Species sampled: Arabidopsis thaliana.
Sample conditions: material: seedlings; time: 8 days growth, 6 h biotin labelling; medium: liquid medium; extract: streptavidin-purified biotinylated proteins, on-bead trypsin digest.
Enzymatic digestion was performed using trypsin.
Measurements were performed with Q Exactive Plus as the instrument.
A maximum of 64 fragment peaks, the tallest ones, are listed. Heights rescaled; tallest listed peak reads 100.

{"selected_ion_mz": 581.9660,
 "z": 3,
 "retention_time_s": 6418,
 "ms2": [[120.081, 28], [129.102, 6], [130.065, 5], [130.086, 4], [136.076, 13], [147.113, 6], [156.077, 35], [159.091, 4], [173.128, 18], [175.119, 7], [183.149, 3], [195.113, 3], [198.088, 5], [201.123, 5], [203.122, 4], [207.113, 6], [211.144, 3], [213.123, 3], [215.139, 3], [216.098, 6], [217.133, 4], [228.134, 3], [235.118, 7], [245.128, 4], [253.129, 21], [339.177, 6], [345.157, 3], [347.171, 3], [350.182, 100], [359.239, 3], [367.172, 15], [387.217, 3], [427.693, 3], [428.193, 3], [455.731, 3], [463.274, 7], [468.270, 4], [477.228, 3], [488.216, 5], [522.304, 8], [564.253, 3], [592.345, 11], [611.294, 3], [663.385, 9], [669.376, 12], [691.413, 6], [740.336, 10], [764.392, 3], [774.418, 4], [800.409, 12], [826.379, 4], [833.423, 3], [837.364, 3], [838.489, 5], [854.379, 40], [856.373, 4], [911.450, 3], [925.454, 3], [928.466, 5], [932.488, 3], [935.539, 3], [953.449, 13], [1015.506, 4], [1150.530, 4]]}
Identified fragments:
ion	m/z
imm F	120.081
y_1	156.077
int(SL-CO)	173.128
int(LP-CO)	183.149
int(PP)	195.113
int(QS-H2O)	198.088
int(SL)	201.123
int(LP)	211.144
int(QS)	216.098
int(PF-CO)	217.133
int(VQ)	228.134
y_2-H2O	235.118
int(PF)	245.128
y_2	253.129
a_4	339.177
y_3	350.182
b_4	367.172
y_7-H2O++	387.217
b_8++	427.693
b_9++	477.228
int(PFEN)	488.216
b_6	611.294
y_6	663.385
b_7	740.336
y_7-NH3	774.418
a_8	826.379
b_8	854.379
a_9	925.454
b_9	953.449
b_11-H2O	1150.530
Peptide candidates:
#1 ASAHPFENVQSLLPPH (99%)
Modifications: none
Elemental formula: C79H118N22O23
Share of listed intensity explained: 68%
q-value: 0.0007
Observed mass: 1742.876 Da
Specificity: one end was not made by the enzyme
Order not shown by the fragments: A1-H4, P5-F6, S11-L13